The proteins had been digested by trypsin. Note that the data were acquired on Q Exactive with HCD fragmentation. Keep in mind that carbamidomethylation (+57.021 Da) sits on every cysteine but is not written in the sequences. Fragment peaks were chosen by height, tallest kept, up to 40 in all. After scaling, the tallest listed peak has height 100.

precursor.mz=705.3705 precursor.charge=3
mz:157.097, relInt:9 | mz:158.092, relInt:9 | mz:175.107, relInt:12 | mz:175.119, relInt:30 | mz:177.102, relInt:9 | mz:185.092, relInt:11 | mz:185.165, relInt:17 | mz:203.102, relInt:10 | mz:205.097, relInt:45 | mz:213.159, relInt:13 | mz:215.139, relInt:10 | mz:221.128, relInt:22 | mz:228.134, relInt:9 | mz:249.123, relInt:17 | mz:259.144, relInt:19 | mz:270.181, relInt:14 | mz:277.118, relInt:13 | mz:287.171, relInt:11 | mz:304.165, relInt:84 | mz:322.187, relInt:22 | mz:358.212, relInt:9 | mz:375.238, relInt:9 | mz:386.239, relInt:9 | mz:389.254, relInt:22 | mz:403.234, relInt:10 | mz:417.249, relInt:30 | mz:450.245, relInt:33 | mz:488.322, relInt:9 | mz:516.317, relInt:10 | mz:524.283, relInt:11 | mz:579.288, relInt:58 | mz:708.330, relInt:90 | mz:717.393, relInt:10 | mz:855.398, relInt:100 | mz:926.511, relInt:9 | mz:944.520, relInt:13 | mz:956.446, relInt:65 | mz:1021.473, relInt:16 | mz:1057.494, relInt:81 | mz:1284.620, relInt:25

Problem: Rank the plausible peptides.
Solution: FGVIVGSGIGGITTFEEQFR, 99%

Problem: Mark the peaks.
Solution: 855.40 y6, 708.33 y5, 304.17 b3, 1057.49 y8, 956.45 y7, 579.29 y4, 205.10 b2, 450.25 y3, 175.12 y1, 417.25 b4, 1284.62 y11, 322.19 y2, 221.13 internal TF-CO, 389.25 a4, 185.17 internal VI-CO, 249.12 internal TF, 270.18 internal GVI, 277.12 internal FE, 213.16 internal VI, 944.52 b11, 175.11 internal TT-CO, 185.09 internal TT-H2O, 516.32 b5, 717.39 b8, 215.14 internal IT, 203.10 internal TT, 177.10 a2, 228.13 internal GIG, 158.09 y1-NH3, 157.10 internal GV, 488.32 a5, 926.51 b11-H2O

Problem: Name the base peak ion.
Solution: The peak at m/z 855.398 is y6: the last 6 residues (FEEQFR), charge 1+.

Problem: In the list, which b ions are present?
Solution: b2, b3, b4, b5, b8 and b11.